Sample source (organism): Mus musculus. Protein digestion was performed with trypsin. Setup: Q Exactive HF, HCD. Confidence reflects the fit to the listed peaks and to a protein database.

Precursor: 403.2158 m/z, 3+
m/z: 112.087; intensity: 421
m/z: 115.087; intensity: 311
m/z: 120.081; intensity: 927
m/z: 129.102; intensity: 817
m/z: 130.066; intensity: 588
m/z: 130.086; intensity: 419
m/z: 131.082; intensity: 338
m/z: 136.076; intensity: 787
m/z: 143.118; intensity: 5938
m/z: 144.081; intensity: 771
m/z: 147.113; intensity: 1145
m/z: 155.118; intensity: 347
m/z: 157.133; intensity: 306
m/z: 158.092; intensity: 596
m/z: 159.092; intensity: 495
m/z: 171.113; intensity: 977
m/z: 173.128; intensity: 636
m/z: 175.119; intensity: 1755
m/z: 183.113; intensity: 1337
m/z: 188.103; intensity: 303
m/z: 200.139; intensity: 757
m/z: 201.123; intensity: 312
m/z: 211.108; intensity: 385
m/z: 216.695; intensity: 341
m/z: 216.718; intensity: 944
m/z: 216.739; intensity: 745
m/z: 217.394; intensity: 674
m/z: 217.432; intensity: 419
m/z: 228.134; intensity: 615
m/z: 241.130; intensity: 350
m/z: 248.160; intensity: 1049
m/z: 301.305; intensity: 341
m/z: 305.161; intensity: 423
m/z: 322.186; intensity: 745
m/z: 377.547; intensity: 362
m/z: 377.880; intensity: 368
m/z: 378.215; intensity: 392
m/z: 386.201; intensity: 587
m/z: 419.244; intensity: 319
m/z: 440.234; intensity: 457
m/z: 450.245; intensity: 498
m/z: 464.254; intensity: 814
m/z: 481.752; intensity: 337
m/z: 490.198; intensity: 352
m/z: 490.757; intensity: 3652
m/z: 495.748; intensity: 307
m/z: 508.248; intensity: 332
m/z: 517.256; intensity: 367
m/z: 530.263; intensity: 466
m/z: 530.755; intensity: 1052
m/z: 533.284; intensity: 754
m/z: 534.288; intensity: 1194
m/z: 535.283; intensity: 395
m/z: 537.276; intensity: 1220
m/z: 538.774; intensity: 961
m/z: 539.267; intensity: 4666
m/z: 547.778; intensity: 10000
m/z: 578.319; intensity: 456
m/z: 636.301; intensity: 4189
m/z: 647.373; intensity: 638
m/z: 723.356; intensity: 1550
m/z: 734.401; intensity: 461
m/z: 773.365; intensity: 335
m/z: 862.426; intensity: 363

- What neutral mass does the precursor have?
  1206.626 Da, obtained as 3 × (m/z − 1.00728).

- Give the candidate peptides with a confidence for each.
  LNTRWSQFR
Confidence: very strong

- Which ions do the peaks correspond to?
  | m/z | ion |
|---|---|
| 112.087 | immonium R-NH3 |
| 120.081 | immonium F |
| 158.092 | y1-NH3 |
| 159.092 | immonium W |
| 175.119 | y1 |
| 200.139 | a2 |
| 211.108 | b2-NH3 |
| 228.134 | b2 |
| 305.161 | y2-NH3 |
| 322.186 | y2 |
| 440.234 | y6^2 |
| 450.245 | y3 |
| 481.752 | y7-H2O^2 |
| 490.757 | y7^2 |
| 537.276 | y4 |
| 538.774 | y8-H2O^2 |
| 539.267 | y8-NH3^2 |
| 547.778 | y8^2 |
| 723.356 | y5 |
| 862.426 | y6-NH3 |

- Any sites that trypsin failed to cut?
  1, C-terminal to R4.

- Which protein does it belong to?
  Spectrin beta chain, non-erythrocytic 1 (Sptbn1, Q62261), residues 933 to 941.